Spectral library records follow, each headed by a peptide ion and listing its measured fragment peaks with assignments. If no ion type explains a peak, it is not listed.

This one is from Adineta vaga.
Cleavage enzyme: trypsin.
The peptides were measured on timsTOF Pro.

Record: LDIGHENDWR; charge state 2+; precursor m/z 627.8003
361.200	43	y2
447.703	2	b8++
476.225	5	y3
496.180	5	HEND internal
504.731	4	y8-H2O++
536.286	7	b5
562.745	4	y9-NH3++
590.271	17	y4
665.326	7	b6
702.284	2	y5-NH3
719.309	29	y5
779.365	3	b7
856.372	29	y6
876.374	4	b8-H2O
894.394	29	b8
913.393	58	y7
1008.459	6	y8-H2O
1026.477	40	y8
1141.507	17	y9
1254.590	100	precursor
Probability: 0.99

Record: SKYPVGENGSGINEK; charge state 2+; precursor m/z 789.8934
361.186	2	b3-H2O
379.200	13	b3
390.198	2	y3
560.310	2	y5
575.318	2	b5
647.339	1	y6
704.351	1	y7
761.386	1	b7
818.399	4	y8
1004.463	4	y10
1103.535	2	y11
1183.559	2	y12-NH3
1200.584	27	y12
1363.652	25	y13
1578.776	100	precursor
Probability: 0.99

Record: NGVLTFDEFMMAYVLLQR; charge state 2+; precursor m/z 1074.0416
243.144	16	a3
271.141	47	b3
303.179	18	y2
371.226	7	GVLT internal
384.224	31	b4
416.260	28	y3
457.276	7	a5
467.266	16	b5-H2O
485.276	10	b5
529.346	67	y4
614.330	21	b6-H2O
628.408	21	y5
729.352	7	b7-H2O
747.359	24	b7
791.476	49	y6
862.514	100	y7
876.421	14	b8
993.556	62	y8
1005.464	9	b9-H2O
1023.477	12	b9
1124.601	21	y9
1271.667	20	y10
1400.711	16	y11
1515.717	14	y12
2147.079	49	precursor
Probability: 0.99